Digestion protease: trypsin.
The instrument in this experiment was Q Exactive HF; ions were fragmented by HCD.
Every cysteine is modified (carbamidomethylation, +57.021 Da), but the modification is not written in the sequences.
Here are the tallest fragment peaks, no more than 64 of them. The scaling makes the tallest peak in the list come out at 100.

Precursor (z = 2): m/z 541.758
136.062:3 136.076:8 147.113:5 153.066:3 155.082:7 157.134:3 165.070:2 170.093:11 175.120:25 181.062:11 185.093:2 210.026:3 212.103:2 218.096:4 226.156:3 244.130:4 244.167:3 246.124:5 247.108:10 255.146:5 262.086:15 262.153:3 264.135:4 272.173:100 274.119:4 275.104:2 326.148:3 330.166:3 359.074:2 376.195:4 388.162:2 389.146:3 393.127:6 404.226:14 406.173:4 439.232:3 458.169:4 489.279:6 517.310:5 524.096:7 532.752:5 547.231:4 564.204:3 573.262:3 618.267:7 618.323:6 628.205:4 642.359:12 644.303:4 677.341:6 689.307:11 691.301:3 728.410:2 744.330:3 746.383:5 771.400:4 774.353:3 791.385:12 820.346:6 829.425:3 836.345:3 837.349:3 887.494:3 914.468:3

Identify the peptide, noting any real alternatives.
QYNCLTQR
Confidence in the match: 0.99

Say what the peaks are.
y1 (175.12), y3 (404.23), y4 (517.31), y5 (677.34), y6 (791.39), b3 (406.17), y5-H2O++ (330.17), y6-NH3 (774.35), b2-H2O (274.12), b2-NH3 (275.10), b3-H2O (388.16), b3-NH3 (389.15), a2 (264.14), precursor-H2O++ (532.75), imm(Y) (136.08)
Probable co-eluting peptide: NM[Oxidation]MAACDPR (2+), giving b2 (262.09), y2 (272.17), b3 (393.13), y4 (547.23), y5 (618.27), y6 (689.31), y7 (820.35)